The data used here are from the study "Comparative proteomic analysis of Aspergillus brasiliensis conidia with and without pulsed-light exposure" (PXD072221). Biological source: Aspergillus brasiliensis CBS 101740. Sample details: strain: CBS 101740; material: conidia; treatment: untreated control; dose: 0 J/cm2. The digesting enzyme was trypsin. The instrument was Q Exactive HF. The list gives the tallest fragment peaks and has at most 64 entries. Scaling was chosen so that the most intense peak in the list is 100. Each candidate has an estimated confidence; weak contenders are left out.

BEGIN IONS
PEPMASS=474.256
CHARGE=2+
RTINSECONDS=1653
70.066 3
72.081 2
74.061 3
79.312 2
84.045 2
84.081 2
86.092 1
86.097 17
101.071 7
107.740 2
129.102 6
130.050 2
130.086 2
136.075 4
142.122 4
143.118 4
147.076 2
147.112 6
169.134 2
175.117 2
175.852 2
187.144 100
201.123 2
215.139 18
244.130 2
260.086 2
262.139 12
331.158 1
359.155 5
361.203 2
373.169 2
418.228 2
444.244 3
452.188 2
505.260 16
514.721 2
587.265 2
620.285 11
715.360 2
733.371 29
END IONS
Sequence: TILDSGVDK, 99%
PTMs: none | Theoretical neutral mass: 946.4971 Da | Matched intensity: 83% | Bond coverage: 7 of 8 | Protein match: Catalase-peroxidase (katG, A0A1L9UU10) | Residues whose order the peaks leave open: T1-I2
What each peak is: y1 147.112, y2 262.139, y3 361.203, y4 418.228, y5 505.260, y6 620.285, y7 733.371, b2 215.139, y1-H2O 129.102, y1-NH3 130.086, y2-H2O 244.130, y7-H2O 715.360, a1 74.061, a2 187.144, DSG internal 260.086, DSGV internal 359.155, LDSG internal 373.169, imm(V) 72.081, imm(K-NH3) 84.081, imm(L/I) 86.097